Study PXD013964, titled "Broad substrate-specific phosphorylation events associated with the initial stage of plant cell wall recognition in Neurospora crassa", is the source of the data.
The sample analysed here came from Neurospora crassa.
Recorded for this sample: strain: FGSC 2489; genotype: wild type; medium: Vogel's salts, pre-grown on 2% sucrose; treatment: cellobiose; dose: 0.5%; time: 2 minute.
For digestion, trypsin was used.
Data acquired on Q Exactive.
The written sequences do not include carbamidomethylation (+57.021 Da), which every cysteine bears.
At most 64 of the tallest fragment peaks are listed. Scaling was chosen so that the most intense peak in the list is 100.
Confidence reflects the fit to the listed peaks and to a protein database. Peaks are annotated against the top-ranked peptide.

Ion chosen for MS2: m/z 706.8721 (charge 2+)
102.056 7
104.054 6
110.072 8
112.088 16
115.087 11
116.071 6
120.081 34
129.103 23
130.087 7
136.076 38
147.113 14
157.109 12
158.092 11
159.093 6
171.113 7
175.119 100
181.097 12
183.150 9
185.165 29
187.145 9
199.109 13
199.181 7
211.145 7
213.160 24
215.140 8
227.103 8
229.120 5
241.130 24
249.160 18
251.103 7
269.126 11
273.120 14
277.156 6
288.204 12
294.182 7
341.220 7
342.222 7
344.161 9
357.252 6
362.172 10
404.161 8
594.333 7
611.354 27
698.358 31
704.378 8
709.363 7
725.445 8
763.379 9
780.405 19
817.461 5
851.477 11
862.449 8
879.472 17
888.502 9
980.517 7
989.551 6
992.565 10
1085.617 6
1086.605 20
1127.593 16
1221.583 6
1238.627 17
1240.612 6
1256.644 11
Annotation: 102.056 immonium E, 104.054 immonium M, 112.088 immonium R-NH3, 120.081 immonium F, 136.076 immonium Y, 157.109 y1-H2O, 158.092 y1-NH3, 171.113 AV internal, 175.119 y1, 185.165 VL-CO internal, 213.160 VL internal, 249.160 YL-CO internal, 269.126 b2-NH3, 273.120 y2-NH3, 277.156 YL internal, 404.161 y3-NH3, 698.358 prec-NH3++, 704.378 y6, 709.363 b5, 763.379 b6-NH3, 780.405 b6, 817.461 y7, 851.477 a7, 862.449 b7-NH3, 879.472 b7, 980.517 y8, 992.565 b8, 1127.593 y9, 1238.627 b10, 1256.644 y10
Peptide: REFYLAVLMDR
Probability correct: 0.99
PTMs: none
Theoretical neutral mass: 1411.7282 Da
Bonds covered: 9 of 10
Species: Neurospora crassa
Stretches of unproven order: M9-D10